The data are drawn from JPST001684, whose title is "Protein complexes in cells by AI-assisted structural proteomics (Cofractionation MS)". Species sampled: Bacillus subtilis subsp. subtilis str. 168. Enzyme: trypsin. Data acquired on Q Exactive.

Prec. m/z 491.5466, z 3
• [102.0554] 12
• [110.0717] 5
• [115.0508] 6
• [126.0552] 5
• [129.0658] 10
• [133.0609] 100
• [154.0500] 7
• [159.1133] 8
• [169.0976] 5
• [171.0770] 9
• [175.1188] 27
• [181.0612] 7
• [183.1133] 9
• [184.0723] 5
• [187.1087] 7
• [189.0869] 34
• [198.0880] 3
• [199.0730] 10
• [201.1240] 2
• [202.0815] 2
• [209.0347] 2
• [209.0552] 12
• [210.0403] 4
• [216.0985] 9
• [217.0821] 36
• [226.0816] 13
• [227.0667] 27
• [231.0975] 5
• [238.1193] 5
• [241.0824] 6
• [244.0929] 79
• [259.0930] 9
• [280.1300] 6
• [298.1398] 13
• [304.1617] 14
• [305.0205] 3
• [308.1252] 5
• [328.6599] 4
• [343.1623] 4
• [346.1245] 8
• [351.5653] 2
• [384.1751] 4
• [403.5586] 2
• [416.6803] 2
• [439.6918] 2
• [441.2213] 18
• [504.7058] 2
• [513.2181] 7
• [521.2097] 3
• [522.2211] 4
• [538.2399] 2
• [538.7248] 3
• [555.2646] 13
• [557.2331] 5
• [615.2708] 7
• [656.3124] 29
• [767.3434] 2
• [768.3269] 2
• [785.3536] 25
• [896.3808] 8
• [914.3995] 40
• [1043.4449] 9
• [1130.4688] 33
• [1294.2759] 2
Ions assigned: 175.1188 y1, 304.1617 y2, 441.2213 y3, 555.2646 y4, 656.3124 y5, 328.6599 y5^2+, 785.3536 y6, 914.3995 y7, 1043.4449 y8, 522.2211 y8^2+, 1130.4688 y9, 615.2708 y10^2+, 244.0929 b2, 343.1623 b3, 538.2399 y4-NH3, 767.3434 y6-H2O, 768.3269 y6-NH3, 384.1751 y6-H2O^2+, 896.3808 y7-H2O, 513.2181 y8-H2O^2+, 557.2331 y9-NH3^2+, 226.0816 b2-H2O, 227.0667 b2-NH3, 216.0985 a2, 159.1133 int(VS-CO), 169.0976 int(VS-H2O), 187.1087 int(VS), 189.0869 int(SE-CO), 199.0730 int(SE-H2O), 217.0821 int(SE), 231.0975 int(ET), 241.0824 int(EE-H2O), 259.0930 int(EE), 346.1245 int(SEE), 102.0554 immonium E, 110.0717 immonium H
First choice: DQVSEEETNHER
Confidence: 99%
Could also be: nothing close
Formula: C57H89N19O27
Monoisotopic mass: 1471.6175 Da
Intensity explained: 69%
Protein: Elongation factor Ts (tsf, P80700)
Protein positions: 195-206
Neutral mass: 1471.618 Da
Residues the ladder does not order: D1-Q2